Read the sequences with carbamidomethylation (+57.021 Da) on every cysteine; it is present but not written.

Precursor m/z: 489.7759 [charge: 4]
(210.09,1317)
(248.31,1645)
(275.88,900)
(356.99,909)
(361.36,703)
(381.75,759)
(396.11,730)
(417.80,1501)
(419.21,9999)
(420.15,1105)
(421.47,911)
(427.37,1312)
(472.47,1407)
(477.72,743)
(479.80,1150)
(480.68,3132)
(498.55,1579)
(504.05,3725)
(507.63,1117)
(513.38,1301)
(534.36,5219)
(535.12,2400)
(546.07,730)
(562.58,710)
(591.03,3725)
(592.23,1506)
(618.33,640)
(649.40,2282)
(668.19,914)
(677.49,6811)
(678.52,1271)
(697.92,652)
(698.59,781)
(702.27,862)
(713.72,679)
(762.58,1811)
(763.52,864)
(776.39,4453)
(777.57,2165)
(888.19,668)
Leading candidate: RYLEDVIAHKQAIPFR
Reliability: almost certain
Mods: none
Molecular formula: C90H142N26O23
Calculated monoisotopic mass: 1955.0741 Da
Precursor mass error: +0.2 ppm
Share of listed intensity explained: 60%
Bonds covered: 7 of 15
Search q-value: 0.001
Neutral mass: 1955.074 Da
Assigned peaks: 210.09 y3²⁺; 419.21 y3; 420.15 y3 isotope; 427.37 y11³⁺; 480.68 b8²⁺; 513.38 b13³⁺; 534.36 y9²⁺; 591.03 y10²⁺; 649.40 a5; 677.49 b11²⁺ or b5; 697.92 y12²⁺; 762.58 y13²⁺; 776.39 b6; 777.57 b6 isotope

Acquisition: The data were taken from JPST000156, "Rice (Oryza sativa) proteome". The sample derives from Oryza sativa. Cleaved with trypsin. What were the spectra measured on? LTQ Orbitrap. MS2 resolution: low (0.5 m/z tolerance).